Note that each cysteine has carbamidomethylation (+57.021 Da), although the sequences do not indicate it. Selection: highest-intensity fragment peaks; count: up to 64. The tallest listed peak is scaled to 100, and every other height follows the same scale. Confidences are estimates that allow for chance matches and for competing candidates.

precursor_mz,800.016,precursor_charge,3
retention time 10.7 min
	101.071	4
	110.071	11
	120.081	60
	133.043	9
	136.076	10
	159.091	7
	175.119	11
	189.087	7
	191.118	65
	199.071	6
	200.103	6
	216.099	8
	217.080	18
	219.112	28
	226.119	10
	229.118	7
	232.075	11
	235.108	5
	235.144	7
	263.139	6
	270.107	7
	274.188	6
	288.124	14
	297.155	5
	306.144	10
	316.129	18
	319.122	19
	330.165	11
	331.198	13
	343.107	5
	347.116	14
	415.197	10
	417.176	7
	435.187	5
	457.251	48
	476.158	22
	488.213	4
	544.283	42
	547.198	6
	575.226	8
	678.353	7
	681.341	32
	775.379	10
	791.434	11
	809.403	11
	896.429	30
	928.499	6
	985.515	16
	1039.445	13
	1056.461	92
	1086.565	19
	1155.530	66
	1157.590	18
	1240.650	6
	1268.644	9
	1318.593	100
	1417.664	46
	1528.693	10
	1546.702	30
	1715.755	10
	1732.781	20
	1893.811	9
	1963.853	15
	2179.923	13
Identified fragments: 101.071 immonium Q; 110.071 immonium H; 120.081 immonium F; 133.043 immonium C(cam); 136.076 immonium Y; 159.091 immonium W; 175.119 y1; 189.087 int. SE-28; 191.118 a2; 199.071 int. SE-18; 216.099 int. SQ; 217.080 int. SE; 219.112 b2; 229.118 int. EV; 232.075 int. AC; 235.108 int. FS; 235.144 int. VY-28; 263.139 int. VY; 306.144 b3; 316.129 int. WE; 319.122 int. CW-28; 347.116 int. CW; 415.197 int. WEV; 417.176 b4-18; 435.187 b4; 457.251 y4; 476.158 int. CWE; 488.213 b5-18; 544.283 y5; 547.198 int. EACW; 575.226 int. CWEV; 681.341 y6; 809.403 y7; 896.429 y8; 1056.461 y9; 1155.530 y10; 1318.593 y11; 1417.664 y12; 1528.693 y13-18; 1546.702 y13; 1715.755 y14-17; 1732.781 y14; 1963.853 y16; 2179.923 y18
Proposed sequence: AFSEACWEVYVCSQHSPANR (99%)
PTMs: only the fixed ones; Chemical formula: C103H148N30O33S2; Theoretical neutral mass: 2397.0266 Da; Bond coverage: 15 of 19; Residues whose order the peaks leave open: A1-F2, A5-C6, P17-N19

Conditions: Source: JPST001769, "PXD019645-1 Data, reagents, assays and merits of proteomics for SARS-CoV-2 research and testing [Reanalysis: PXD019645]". Cell line proteomes, likely fractionated for deep coverage and in part stable isotope labelled; LC-MS/MS on Orbitrap Fusion Lumos; reprocessed with MaxQuant. enzyme=trypsin. Data acquired on Orbitrap Fusion Lumos.